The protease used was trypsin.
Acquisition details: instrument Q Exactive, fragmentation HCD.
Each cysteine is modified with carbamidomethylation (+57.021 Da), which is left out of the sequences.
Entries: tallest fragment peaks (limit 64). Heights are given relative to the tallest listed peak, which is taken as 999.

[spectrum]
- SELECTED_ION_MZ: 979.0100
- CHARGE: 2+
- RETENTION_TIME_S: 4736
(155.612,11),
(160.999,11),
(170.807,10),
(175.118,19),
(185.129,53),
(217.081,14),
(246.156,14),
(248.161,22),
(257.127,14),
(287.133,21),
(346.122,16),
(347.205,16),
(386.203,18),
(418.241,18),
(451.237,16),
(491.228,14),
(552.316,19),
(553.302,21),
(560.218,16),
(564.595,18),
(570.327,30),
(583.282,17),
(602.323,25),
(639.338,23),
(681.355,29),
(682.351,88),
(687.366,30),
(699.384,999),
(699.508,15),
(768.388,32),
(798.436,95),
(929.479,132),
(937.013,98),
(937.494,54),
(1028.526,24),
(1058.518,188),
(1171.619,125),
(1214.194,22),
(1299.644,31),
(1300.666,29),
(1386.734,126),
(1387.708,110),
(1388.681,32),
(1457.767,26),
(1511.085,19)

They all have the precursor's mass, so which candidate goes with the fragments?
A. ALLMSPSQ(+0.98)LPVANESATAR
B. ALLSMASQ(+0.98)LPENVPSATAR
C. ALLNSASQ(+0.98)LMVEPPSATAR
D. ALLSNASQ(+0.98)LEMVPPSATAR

The answer is D. A count of matched b and y ions gives 5 for A, 6 for B, 12 for C and 15 for D.

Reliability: secure
Fragment ions:
- y1, 175.12
- b2, 185.13
- internal-SQ(+0.98), 217.08
- y2, 246.16
- y3, 347.21
- internal-LSNA, 386.20
- y4, 418.24
- b6-H2O, 552.32
- b6-NH3, 553.30
- b6, 570.33
- y6, 602.32
- b7-H2O, 639.34
- y7-H2O, 681.36
- y7-NH3, 682.35
- y7, 699.38
- b8-H2O, 768.39
- y8, 798.44
- y9, 929.48
- b10, 1028.53
- y10, 1058.52
- y11, 1171.62
- y12, 1300.67
- y13, 1387.71